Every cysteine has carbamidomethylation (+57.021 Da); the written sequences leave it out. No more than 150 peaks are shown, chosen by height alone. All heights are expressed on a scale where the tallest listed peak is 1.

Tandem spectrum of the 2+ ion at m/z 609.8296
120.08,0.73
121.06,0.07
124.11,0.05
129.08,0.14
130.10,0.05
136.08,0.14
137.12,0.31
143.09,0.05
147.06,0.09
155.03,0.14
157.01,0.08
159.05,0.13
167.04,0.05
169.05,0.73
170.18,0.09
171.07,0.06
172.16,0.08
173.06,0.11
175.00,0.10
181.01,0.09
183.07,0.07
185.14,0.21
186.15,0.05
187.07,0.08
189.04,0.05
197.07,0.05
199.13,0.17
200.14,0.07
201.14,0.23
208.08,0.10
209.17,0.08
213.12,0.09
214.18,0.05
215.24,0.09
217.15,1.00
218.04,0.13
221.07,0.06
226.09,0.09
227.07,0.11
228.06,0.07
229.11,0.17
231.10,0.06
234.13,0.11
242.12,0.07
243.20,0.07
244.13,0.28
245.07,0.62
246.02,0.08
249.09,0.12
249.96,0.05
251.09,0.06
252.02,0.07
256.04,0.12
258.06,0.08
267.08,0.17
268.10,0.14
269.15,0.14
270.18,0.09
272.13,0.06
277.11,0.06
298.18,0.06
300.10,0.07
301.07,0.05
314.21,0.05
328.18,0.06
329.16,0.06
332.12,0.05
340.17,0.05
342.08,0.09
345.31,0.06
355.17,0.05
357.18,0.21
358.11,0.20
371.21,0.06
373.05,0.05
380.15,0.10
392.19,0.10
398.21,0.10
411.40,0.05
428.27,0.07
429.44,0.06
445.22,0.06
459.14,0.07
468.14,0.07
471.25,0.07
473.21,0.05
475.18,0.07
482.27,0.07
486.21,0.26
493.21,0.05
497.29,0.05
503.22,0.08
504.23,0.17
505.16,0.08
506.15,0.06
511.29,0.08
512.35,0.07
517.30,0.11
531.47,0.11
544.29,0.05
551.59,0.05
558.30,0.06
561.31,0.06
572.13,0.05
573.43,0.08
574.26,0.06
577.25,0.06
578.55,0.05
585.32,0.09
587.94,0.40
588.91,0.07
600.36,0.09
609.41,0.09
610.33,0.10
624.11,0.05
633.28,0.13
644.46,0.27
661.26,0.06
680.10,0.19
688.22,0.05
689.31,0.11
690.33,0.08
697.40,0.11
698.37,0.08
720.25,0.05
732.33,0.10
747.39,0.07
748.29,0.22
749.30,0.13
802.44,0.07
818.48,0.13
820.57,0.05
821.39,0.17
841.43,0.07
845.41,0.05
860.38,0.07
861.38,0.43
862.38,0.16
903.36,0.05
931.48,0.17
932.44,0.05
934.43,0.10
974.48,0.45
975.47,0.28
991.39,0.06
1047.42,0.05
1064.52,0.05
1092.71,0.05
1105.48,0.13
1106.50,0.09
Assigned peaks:
155.03,y1 +K(+8.01)
256.04,y2 +T
357.18,y3 +T
504.23,y4 +F
633.28,y5 +E
748.29,y6 +D
861.38,y7 +L
974.48,y8 +L
1105.48,y9 +M
245.07,b2 +IM
358.11,b3 +L
471.25,b4 +L
1064.52,b9
137.12,y1-H2O
486.21,y4-H2O
227.07,b2-H2O
697.40,b6-H2O
217.15,a2
558.30,a5
120.08,F immonium
505.16,y4 isotope
749.30,y6 isotope
975.47,y8 isotope
1106.50,y9 isotope
Candidate sequences:
#1 IMLLDEFTTK(+8.01)	0.99
Modifications: a heavy SILAC label on K10; Chemical formula: C49[13C]6H91N9[15N]2O17S; Theoretical neutral mass: 1217.6457 Da; Explained intensity: 34%; Bonds covered: 9 of 9; Protein match: Syntaxin-binding protein 3 (STXBP3, O00186); Location: 34-43; Taxon: Homo sapiens; Neutral mass: 1217.645 Da; Residues whose order the peaks leave open: none

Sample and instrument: The sample originates from Homo sapiens. Source instrument: Orbitrap Fusion. Fragment masses are of low resolution, good to about 0.5 m/z.